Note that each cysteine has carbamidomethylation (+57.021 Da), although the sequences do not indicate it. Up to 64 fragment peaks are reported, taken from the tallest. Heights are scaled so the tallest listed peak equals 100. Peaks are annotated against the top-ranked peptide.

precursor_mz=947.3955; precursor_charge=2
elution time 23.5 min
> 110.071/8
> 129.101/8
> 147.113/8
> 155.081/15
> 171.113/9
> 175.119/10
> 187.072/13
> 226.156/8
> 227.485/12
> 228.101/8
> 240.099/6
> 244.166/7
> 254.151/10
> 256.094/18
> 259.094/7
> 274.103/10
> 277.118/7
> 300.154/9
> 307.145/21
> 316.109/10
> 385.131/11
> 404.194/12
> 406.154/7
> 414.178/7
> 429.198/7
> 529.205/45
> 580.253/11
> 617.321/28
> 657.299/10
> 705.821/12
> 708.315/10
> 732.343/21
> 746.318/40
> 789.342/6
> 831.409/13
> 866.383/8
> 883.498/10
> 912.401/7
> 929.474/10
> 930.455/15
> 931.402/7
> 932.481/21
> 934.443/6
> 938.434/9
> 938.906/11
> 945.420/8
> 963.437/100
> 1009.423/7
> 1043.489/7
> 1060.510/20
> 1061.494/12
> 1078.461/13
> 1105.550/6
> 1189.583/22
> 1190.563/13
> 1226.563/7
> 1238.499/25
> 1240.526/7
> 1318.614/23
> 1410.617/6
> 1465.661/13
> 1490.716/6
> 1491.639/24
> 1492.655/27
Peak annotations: 147.113 is y(1) +K, 307.145 is y(2) +C, 580.253 is y(4) +CL, 708.315 is y(6) +GA, 866.383 is y(8) +GT, 963.437 is y(9) +P, 1078.461 is y(10) +D, 1238.499 is y(11) +C, 1491.639 is y(14) +PGV, 746.318 is y(14)²⁺, 274.103 is b(3) +DGT, 129.101 is y(1)-H2O, 945.420 is y(9)-H2O, 256.094 is b(3)-H2O, 385.131 is b(4)-H2O, 254.151 is internal-PGV, 414.178 is internal-PGVC, 529.205 is internal-PGVCD, 1492.655 is y(14) iso1
Call: DGTEPGVCDPGTGACLCK, almost certain
Modifications: only the fixed ones
Molecular formula: C74H120N22O30S3
Mass error: +3.3 ppm
Intensity explained: 45%
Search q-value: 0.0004
Order not shown by the fragments: D1-T3, P5-V7, G11-T12, G13-A14, C15-L16

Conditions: The sample was sourced from Bos taurus. Sample conditions: strain: Holstein; material: rumen epithelium. Cleaved with trypsin. The measurements used Q Exactive HF as the mass spectrometer and HCD for fragmentation.